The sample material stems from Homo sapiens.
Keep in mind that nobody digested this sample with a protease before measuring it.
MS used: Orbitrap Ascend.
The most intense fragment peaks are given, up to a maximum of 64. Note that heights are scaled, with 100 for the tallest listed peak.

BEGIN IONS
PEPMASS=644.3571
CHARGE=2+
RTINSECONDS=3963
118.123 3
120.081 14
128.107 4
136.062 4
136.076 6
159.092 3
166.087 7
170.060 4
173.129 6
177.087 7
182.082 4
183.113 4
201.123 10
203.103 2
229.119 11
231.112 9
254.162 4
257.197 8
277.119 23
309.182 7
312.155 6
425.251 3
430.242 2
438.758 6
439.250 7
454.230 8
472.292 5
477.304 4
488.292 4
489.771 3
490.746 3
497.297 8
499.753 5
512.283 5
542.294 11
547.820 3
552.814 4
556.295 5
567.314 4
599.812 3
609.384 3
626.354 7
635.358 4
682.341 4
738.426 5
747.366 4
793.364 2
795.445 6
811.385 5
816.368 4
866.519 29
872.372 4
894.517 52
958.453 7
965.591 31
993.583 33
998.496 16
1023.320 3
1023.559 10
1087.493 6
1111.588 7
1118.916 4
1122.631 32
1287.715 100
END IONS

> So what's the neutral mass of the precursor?
1286.700 Da, from (m/z − 1.00728) × 2.

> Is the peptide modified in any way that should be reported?
No, there is none to report.

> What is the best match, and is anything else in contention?
RPKLNEGVVEF
Assignment confidence: 99%

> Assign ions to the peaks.
immonium F	120.081
y1	166.087
b2	254.162
y2-H2O	277.119
b8-H2O^2+	438.758
b8-NH3^2+	439.250
b9-H2O^2+	488.292
b9^2+	497.297
b10-H2O^2+	552.814
b5	609.384
precursor-H2O^2+	635.358
b6	738.426
b7	795.445
a8	866.519
b8	894.517
a9	965.591
b9	993.583
b10	1122.631
precursor	1287.715
Likely interfering peptide: VTEFEDIKSGY (2+), giving y1 182.082, b2 201.123, y4 454.230, y5 567.314, y6 682.341, y7 811.385, y8 958.453, y9 1087.493